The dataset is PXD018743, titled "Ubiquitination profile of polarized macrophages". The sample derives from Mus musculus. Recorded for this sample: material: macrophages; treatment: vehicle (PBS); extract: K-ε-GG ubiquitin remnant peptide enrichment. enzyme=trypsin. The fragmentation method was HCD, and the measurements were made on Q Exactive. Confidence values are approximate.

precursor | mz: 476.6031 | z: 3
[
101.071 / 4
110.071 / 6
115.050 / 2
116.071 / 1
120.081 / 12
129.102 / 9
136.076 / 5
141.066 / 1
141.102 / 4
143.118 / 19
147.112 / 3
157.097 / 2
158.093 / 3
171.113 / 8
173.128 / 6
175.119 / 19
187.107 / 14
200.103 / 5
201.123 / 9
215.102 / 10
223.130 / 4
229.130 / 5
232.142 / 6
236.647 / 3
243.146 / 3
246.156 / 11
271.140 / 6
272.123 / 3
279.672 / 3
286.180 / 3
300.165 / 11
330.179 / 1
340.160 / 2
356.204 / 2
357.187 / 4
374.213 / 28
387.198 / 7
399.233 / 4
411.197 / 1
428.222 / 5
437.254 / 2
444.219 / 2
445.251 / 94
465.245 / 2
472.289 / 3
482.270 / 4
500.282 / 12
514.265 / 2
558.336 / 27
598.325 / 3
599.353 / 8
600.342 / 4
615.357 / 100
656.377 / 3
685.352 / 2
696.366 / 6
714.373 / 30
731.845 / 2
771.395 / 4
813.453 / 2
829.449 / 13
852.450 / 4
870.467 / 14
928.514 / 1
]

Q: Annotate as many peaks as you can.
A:
- y1, 175.119
- y2, 246.156
- y3, 374.213
- y4, 445.251
- y4²⁺, 223.130
- y5, 558.336
- y5²⁺, 279.672
- y6, 615.357
- y8, 829.449
- y9, 928.514
- b2, 300.165
- b3, 387.198
- b4, 500.282
- b5, 599.353
- b6, 714.373
- b7, 813.453
- b8, 870.467
- y1-NH3, 158.093
- y2-NH3, 229.130
- y3-H2O, 356.204
- y3-NH3, 357.187
- y4-NH3, 428.222
- y6-NH3, 598.325
- b4-H2O, 482.270
- b6-H2O, 696.366
- b8-H2O, 852.450
- a4, 472.289
- internal VG-CO, 129.102
- internal GL-CO, 143.118
- internal VG, 157.097
- internal GL, 171.113
- internal SI-CO, 173.128
- internal VD-CO, 187.107
- internal AQ, 200.103
- internal SI, 201.123
- internal VD, 215.102
- internal AQA, 271.140
- internal DVG, 272.123
- internal K[+114.0429]S, 330.179
- imm Q, 101.071

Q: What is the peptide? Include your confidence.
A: GK[+114.0429]SIVDVGLAQAR - confident, 99%